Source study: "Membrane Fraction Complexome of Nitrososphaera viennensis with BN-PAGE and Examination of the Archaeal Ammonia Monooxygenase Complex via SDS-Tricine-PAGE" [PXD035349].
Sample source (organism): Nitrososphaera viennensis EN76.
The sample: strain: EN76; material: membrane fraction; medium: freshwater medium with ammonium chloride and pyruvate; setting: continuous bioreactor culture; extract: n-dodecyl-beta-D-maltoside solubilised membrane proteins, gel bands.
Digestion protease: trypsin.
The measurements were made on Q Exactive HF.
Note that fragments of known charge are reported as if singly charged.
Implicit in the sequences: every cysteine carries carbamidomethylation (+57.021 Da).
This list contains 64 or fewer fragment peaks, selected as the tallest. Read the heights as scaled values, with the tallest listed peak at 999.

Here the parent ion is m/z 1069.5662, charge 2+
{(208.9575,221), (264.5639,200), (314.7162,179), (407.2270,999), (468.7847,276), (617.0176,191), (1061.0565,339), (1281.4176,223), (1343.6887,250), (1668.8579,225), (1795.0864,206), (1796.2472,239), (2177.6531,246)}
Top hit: QTNQPLLHNVEGTLSVPYK
Certainty: 60%
Neutral mass: 2137.118 Da
Peak identities: y3 (407.2270), y12 (1343.6887), parent-17^2 (1061.0565)